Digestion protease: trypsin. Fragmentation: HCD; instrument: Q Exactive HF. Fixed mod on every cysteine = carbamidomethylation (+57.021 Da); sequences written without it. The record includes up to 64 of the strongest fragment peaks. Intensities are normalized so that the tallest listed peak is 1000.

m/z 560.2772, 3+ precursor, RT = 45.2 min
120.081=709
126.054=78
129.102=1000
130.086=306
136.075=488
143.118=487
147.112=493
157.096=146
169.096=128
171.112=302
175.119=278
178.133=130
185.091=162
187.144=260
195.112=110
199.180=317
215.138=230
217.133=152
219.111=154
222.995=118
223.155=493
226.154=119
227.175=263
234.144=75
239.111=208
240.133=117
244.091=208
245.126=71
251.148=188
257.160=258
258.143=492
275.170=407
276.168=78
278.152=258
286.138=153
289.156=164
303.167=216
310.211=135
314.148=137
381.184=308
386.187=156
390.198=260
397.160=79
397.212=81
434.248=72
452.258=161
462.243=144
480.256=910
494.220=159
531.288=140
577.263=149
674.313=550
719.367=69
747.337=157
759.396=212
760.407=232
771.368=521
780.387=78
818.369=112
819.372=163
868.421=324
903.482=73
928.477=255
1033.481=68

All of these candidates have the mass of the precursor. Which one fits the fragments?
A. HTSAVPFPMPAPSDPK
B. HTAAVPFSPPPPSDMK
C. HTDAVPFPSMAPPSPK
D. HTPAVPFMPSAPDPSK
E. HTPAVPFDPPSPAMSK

Candidate B, HTAAVPFSPPPPSDMK. The b and y ion matches total 2 for A, 11 for B, 2 for C, 3 for D and 3 for E.

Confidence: secure, 99%
Matched peaks:
129.10 → y1-H2O
480.26 → b5
120.08 → imm(F)
674.31 → y6
771.37 → y7
147.11 → y1
868.42 → y8
381.18 → b4
130.09 → y1-NH3
278.15 → y2
239.11 → b2
289.16 → b6++
452.26 → a5
494.22 → internal PPPSD
386.19 → y7++
577.26 → y5
462.24 → b5-H2O